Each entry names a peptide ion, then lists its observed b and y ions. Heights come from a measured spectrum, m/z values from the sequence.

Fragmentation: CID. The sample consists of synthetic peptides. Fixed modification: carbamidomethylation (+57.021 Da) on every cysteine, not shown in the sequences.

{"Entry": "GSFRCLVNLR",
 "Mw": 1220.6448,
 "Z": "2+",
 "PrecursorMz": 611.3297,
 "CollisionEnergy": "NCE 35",
 "ms2": {"175.119": [151, "y1"], "288.203": [151, "y2"], "292.129": [61, "b3"], "304.634": [30, "b5²⁺"], "387.718": [91, "y6²⁺"], "402.246": [424, "y3"], "448.230": [242, "b4"], "465.769": [121, "y7²⁺"], "501.314": [545, "y4"], "524.274": [91, "b9²⁺"], "539.303": [303, "y8²⁺"], "582.819": [999, "y9²⁺"], "614.398": [30, "y5"], "721.345": [242, "b6"], "774.429": [999, "y6"], "820.413": [545, "b7"], "934.456": [394, "b8"], "1047.540": [363, "b9"]}}

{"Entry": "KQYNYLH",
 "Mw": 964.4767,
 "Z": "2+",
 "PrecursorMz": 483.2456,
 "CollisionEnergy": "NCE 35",
 "ms2": {"156.077": [552, "y1"], "257.161": [30, "b2"], "269.161": [89, "y2"], "405.711": [15, "b6²⁺"], "419.198": [75, "y6²⁺"], "420.224": [30, "b3"], "432.224": [75, "y3"], "534.267": [30, "b4"], "546.267": [89, "y4"], "697.330": [75, "b5"], "709.330": [552, "y5"], "810.414": [999, "b6"], "837.389": [626, "y6"]}}

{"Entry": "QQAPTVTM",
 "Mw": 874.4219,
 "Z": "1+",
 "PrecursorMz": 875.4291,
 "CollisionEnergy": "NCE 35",
 "ms2": {"328.162": [30, "b3"], "526.262": [20, "b5"], "548.275": [999, "y5"], "619.312": [509, "y6"], "625.330": [689, "b6"], "726.378": [260, "b7"], "747.371": [10, "y7"]}}

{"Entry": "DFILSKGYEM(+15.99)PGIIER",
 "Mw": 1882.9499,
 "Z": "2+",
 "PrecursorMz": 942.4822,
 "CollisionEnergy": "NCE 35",
 "ms2": {"376.187": [180, "b3"], "417.246": [80, "y3"], "489.271": [70, "b4"], "530.330": [30, "y4"], "576.303": [100, "b5"], "587.351": [30, "y5"], "649.310": [10, "b11²⁺"], "654.834": [90, "y11²⁺"], "684.404": [430, "y6"], "698.350": [150, "y12²⁺"], "704.398": [30, "b6"], "754.893": [160, "y13²⁺"], "761.419": [60, "b7"], "811.435": [60, "y14²⁺"], "831.439": [260, "y7"], "884.969": [320, "y15²⁺"], "924.483": [330, "b8"], "960.482": [140, "y8"], "1053.525": [160, "b9"], "1123.545": [160, "y9"], "1180.567": [999, "y10"], "1200.561": [110, "b10"], "1308.662": [160, "y11"], "1395.694": [250, "y12"], "1467.719": [80, "b13"], "1508.778": [70, "y13"], "1580.803": [30, "b14"], "1709.845": [60, "b15"]}}

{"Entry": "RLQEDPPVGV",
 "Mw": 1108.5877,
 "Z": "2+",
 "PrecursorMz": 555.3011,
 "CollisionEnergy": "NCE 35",
 "ms2": {"175.108": [80, "y2"], "370.190": [40, "b6²⁺"], "371.229": [30, "y4"], "398.251": [30, "b3"], "418.717": [180, "b7²⁺"], "468.282": [999, "y5"], "496.762": [330, "b9²⁺"], "527.294": [50, "b4"], "583.309": [40, "y6"], "642.321": [529, "b5"], "712.351": [20, "y7"], "739.373": [60, "b6"], "935.495": [380, "b8"], "992.516": [30, "b9"]}}

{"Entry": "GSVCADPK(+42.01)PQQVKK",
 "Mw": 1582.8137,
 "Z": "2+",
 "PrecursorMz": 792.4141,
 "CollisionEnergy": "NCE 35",
 "ms2": {"275.208": [30, "y2"], "404.160": [40, "b4"], "475.197": [10, "b5"], "497.806": [50, "y8²⁺"], "502.335": [30, "y4"], "555.319": [20, "y9²⁺"], "590.224": [200, "b6"], "590.838": [30, "y10²⁺"], "670.853": [90, "y11²⁺"], "720.387": [40, "y12²⁺"], "727.446": [260, "y6"], "763.903": [20, "y13²⁺"], "857.382": [140, "b8"], "897.552": [10, "y7"], "994.604": [999, "y8"], "1082.494": [20, "b10"], "1109.631": [130, "y9"], "1180.668": [50, "y10"], "1210.552": [20, "b11"], "1309.620": [60, "b12"], "1340.699": [20, "y11"]}}

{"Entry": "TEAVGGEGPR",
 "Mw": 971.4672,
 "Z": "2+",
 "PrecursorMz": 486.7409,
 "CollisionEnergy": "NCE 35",
 "ms2": {"175.119": [20, "y1"], "231.098": [430, "b2"], "258.132": [30, "y5²⁺"], "272.172": [50, "y2"], "302.135": [400, "b3"], "329.193": [110, "y3"], "336.177": [20, "y7²⁺"], "371.696": [110, "y8²⁺"], "401.203": [450, "b4"], "436.217": [60, "y9²⁺"], "458.236": [130, "y4"], "515.246": [160, "b6"], "572.279": [999, "y6"], "644.289": [90, "b7"], "671.347": [370, "y7"], "701.310": [20, "b8"], "742.384": [829, "y8"], "798.363": [10, "b9"]}}

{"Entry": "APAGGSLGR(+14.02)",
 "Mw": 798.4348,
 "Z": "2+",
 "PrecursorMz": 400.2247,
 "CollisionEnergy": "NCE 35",
 "ms2": {"169.097": [140, "b2"], "240.134": [80, "b3"], "246.156": [30, "y2"], "252.150": [10, "y5²⁺"], "297.156": [40, "b4"], "316.180": [40, "y7²⁺"], "354.177": [30, "b5"], "359.240": [40, "y3"], "364.706": [999, "y8²⁺"], "446.272": [40, "y4"], "503.294": [110, "y5"], "560.315": [290, "y6"], "631.352": [400, "y7"], "728.405": [10, "y8"]}}

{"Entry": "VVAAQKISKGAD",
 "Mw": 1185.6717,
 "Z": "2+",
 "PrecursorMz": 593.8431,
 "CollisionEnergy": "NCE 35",
 "ms2": {"199.144": [120, "b2"], "262.103": [20, "y3"], "270.181": [110, "b3"], "341.218": [70, "b4"], "355.732": [10, "b7²⁺"], "390.198": [110, "y4"], "399.248": [10, "b8²⁺"], "423.738": [30, "y8²⁺"], "459.256": [120, "y9²⁺"], "463.295": [40, "b9²⁺"], "469.277": [70, "b5"], "477.230": [220, "y5"], "491.806": [30, "b10²⁺"], "494.775": [999, "y10²⁺"], "527.324": [460, "b11²⁺"], "544.309": [190, "y11²⁺"], "597.372": [10, "b6"], "710.456": [160, "b7"], "718.409": [190, "y7"], "797.488": [90, "b8"], "846.468": [100, "y8"], "917.505": [140, "y9"], "925.583": [130, "b9"], "982.604": [20, "b10"], "988.542": [360, "y10"]}}

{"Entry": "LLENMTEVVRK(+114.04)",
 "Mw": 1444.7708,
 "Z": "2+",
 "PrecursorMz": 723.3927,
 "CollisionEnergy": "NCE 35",
 "ms2": {"227.175": [80, "b2"], "261.156": [160, "y1"], "356.218": [60, "b3"], "417.257": [899, "y2"], "423.246": [20, "y6²⁺"], "470.261": [70, "b4"], "488.766": [20, "y7²⁺"], "516.325": [609, "y3"], "545.787": [50, "y8²⁺"], "593.318": [30, "b10²⁺"], "601.301": [529, "b5"], "610.309": [380, "y9²⁺"], "615.394": [500, "y4"], "666.851": [320, "y10²⁺"], "702.349": [90, "b6"], "744.436": [470, "y5"], "831.392": [80, "b7"], "845.484": [999, "y6"], "930.460": [130, "b8"], "976.524": [250, "y7"], "1029.529": [170, "b9"], "1090.567": [330, "y8"], "1185.630": [300, "b10"], "1219.610": [190, "y9"]}}

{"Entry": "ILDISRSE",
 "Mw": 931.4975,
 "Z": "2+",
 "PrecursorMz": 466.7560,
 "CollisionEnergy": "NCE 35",
 "ms2": {"227.175": [320, "b2"], "235.092": [40, "y2"], "239.616": [10, "y4²⁺"], "342.202": [170, "b3"], "391.194": [60, "y3"], "393.229": [30, "b7²⁺"], "410.214": [100, "y7²⁺"], "455.286": [80, "b4"], "478.226": [250, "y4"], "542.318": [20, "b5"], "591.310": [130, "y5"], "698.420": [50, "b6"], "706.337": [999, "y6"], "785.452": [30, "b7"], "819.421": [120, "y7"]}}

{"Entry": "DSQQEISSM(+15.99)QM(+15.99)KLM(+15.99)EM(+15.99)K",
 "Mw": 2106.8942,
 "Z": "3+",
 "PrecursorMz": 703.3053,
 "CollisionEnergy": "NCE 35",
 "ms2": {"294.148": [40, "y2"], "331.125": [30, "b3"], "342.159": [30, "y5²⁺"], "406.206": [40, "y6²⁺"], "423.191": [30, "y3"], "459.183": [80, "b4"], "479.724": [50, "y7²⁺"], "543.753": [50, "y8²⁺"], "570.226": [140, "y4"], "588.226": [320, "b5"], "617.271": [130, "y9²⁺"], "660.787": [400, "y10²⁺"], "683.310": [539, "y5"], "713.303": [10, "b12²⁺"], "760.845": [919, "y12²⁺"], "769.845": [70, "b13²⁺"], "788.342": [90, "b7"], "811.405": [50, "y6"], "825.366": [929, "y13²⁺"], "843.363": [60, "b14²⁺"], "875.374": [40, "b8"], "889.396": [999, "y14²⁺"], "907.884": [60, "b15²⁺"], "953.425": [160, "y15²⁺"], "958.441": [30, "y7"], "981.402": [100, "b16²⁺"], "1022.410": [20, "b9"]}}

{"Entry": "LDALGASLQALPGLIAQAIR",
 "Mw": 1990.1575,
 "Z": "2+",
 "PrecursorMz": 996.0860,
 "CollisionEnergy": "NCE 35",
 "ms2": {"487.299": [20, "y4"], "541.298": [20, "b6"], "558.336": [80, "y5"], "628.330": [10, "b7"], "671.420": [70, "y6"], "725.941": [10, "y14²⁺"], "741.414": [30, "b8"], "841.525": [30, "y8"], "846.512": [30, "y17²⁺"], "869.473": [60, "b9"], "882.031": [10, "y18²⁺"], "938.578": [999, "y9"], "939.544": [519, "y19²⁺"], "940.510": [210, "b10"], "1051.662": [210, "y10"], "1053.594": [300, "b11"], "1122.699": [160, "y11"], "1250.758": [140, "y12"], "1320.752": [30, "b14"], "1363.842": [40, "y13"], "1433.836": [40, "b15"], "1450.874": [50, "y14"], "1578.933": [20, "y16"], "1817.053": [20, "b19"]}}